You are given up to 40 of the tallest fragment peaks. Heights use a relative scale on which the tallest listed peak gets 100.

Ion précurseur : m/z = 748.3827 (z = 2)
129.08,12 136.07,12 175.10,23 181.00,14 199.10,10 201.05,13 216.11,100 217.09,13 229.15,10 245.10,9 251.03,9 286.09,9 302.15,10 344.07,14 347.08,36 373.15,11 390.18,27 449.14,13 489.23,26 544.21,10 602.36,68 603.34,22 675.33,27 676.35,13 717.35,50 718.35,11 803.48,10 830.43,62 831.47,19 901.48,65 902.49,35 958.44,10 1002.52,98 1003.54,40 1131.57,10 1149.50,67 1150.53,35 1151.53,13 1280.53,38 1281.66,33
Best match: SQMFTALDLVSQR
Conf.: near certain
Elemental formula: C64H106N18O21S
Mass error: +0.5 ppm
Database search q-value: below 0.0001
Order not shown by the fragments: S1-Q2, S11-Q12
Labelled peaks:
175.10 y1
390.18 y3
489.23 y4
602.36 y5
717.35 y6
830.43 y7
901.48 y8
1002.52 y9
1149.50 y10
1280.53 y11
216.11 b2
347.08 b3
286.09 y2-NH3
373.15 y3-NH3
1131.57 y10-H2O
199.10 b2-NH3
603.34 y5 M+1
718.35 y6 M+1
831.47 y7 M+1
902.49 y8 M+1
1003.54 y9 M+1
1150.53 y10 M+1
1281.66 y11 M+1

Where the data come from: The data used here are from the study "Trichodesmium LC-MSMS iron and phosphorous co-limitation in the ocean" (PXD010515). Organism of origin: Trichodesmium erythraeum IMS101. Sample details: strain: IMS101. Protein digestion was performed with trypsin. Spectra from Orbitrap Fusion. Low-resolution MS/MS; allow 0.5 m/z on fragment masses.